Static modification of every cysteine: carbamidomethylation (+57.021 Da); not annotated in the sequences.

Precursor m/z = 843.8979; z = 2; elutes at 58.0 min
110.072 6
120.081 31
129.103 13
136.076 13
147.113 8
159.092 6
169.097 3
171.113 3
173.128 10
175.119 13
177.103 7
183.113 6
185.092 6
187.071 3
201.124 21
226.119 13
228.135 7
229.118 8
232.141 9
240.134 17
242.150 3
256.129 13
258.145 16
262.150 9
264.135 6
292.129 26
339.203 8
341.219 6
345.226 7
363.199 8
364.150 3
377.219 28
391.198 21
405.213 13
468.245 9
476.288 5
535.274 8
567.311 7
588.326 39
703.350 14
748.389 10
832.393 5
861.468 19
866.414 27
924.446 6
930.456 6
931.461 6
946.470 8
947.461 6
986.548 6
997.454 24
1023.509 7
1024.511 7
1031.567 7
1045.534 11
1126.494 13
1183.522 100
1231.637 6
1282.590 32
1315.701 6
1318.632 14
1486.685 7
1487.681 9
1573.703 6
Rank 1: ISGFVGEMYDGWLGR
Estimated probability: 99%
Elemental formula: C77H111N19O22S
Error: -3.5 ppm
Protein match: Lipase member H (LIPH, Q8WWY8)
Location: 159-173
Order not shown by the fragments: G11-W12
Fragment assignments:
175.12  y1
232.14  y2
345.23  y3
588.33  y5
703.35  y6
866.41  y7
997.45  y8
1126.49  y9
1183.52  y10
1282.59  y11
1486.69  y13
1573.70  y14
201.12  b2
258.15  b3
405.21  b4
183.11  b2-H2O
240.13  b3-H2O
173.13  a2
377.22  a4
171.11  internal LG
187.07  internal GE
292.13  internal SGF
391.20  internal SGFV
120.08  imm(F)
136.08  imm(Y)
159.09  imm(W)
1487.68  y13 13C

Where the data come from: The origin of the sample is Homo sapiens. Fragmentation used: HCD.